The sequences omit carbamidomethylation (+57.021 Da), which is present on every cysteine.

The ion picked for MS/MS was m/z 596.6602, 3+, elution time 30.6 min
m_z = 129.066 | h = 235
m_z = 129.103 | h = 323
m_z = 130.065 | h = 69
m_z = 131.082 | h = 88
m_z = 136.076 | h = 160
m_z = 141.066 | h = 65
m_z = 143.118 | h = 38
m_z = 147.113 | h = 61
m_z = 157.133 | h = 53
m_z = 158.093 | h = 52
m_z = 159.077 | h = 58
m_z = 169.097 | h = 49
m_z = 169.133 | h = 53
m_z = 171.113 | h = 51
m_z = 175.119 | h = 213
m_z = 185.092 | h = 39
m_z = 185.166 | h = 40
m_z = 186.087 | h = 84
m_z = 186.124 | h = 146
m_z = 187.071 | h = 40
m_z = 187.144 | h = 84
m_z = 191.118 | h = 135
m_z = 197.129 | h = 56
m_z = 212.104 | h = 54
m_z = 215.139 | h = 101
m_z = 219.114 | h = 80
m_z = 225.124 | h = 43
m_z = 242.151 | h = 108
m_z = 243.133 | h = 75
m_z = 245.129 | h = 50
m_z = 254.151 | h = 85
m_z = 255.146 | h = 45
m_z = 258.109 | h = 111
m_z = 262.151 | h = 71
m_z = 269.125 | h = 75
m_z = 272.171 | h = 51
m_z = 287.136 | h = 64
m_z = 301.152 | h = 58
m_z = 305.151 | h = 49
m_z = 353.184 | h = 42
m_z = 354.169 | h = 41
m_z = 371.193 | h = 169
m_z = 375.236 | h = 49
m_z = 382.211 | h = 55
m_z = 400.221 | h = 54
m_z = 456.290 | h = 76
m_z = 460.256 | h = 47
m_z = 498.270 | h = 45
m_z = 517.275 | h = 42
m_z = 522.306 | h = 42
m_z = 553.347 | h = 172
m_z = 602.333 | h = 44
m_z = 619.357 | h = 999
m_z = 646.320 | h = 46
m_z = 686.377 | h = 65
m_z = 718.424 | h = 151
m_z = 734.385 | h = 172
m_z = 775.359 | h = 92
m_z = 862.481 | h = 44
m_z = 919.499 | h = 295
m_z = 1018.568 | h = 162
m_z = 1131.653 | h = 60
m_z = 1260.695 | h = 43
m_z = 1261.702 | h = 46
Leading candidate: GAGTLQELVGKDPFISR (0.99)
Calculated mass: 1786.9577 Da | Matched intensity: 65% | Bond coverage: 15 of 16 | From protein: Adenylosuccinate lyase (purB, A0A0K2G9V1) | Protein positions: 391-407 | Organism: Nitrospira moscoviensis | Order not fixed by the main ion series: G1-A2
Assigned peaks: 175.119 y_1, 262.151 y_2, 375.236 y_3, 522.306 y_4, 619.357 y_5, 734.385 y_6, 862.481 y_7, 919.499 y_8, 460.256 y_8^2+, 1018.568 y_9, 1131.653 y_10, 1260.695 y_11, 129.066 b_2, 186.087 b_3, 287.136 b_4, 400.221 b_5, 245.129 y_2-17, 602.333 y_5-17, 269.125 b_4-18, 382.211 b_5-18, 158.093 a_3, 131.082 internal GT-28, 141.066 internal GT-18, 159.077 internal GT, 186.124 internal GK, 187.144 internal TL-28, 197.129 internal TL-18, 215.139 internal TL, 225.124 internal EL-18, 242.151 internal LQ, 243.133 internal EL, 258.109 internal QE, 301.152 internal GKD, 353.184 internal LQE-18, 371.193 internal LQE, 1261.702 y_11 13C

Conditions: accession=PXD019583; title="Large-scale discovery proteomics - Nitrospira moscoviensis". Species: Nitrospira moscoviensis. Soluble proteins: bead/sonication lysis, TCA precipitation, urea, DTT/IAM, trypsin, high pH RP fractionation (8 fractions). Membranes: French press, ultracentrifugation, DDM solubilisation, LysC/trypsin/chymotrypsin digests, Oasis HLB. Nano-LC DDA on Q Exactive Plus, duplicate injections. The sample: strain: M-1; genome: NZ_CP011801.1; material: cells; medium: NOB mineral salts medium with nitrite; setting: membrane bioreactor, steady state; extract: membrane protein fraction (DDM solubilised). The proteins underwent trypsin digestion.